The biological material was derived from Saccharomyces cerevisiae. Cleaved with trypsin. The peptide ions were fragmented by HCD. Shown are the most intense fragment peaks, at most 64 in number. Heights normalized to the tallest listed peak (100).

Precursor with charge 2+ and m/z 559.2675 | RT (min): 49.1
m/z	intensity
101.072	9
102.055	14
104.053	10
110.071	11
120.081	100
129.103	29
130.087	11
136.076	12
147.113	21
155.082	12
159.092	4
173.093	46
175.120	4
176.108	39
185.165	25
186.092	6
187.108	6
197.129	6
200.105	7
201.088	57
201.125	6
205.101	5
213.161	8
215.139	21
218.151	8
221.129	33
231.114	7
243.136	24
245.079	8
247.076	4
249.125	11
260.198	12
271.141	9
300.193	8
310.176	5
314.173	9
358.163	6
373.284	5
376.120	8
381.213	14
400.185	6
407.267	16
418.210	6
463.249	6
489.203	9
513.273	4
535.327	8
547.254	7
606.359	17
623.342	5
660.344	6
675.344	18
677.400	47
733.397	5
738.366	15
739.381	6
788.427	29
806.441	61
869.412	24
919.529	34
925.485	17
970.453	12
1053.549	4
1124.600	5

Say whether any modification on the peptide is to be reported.
Modifications to report: none.

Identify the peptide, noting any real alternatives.
1. FTMDELYAK 99%

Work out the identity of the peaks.
imm(E) = 102.055; imm(M) = 104.053; imm(F) = 120.081; y1-H2O+ = 129.103; y1-NH3+ = 130.087; imm(Y) = 136.076; y1+ = 147.113; y2-NH3+ = 201.125; y2+ = 218.151; a2+ = 221.129; b2-H2O+ = 231.114; b2+ = 249.125; internal DEL = 358.163; internal MDE = 376.120; y3+ = 381.213; internal MDEL = 489.203; y5+ = 623.342; y6+ = 738.366; y7+ = 869.412; y8+ = 970.453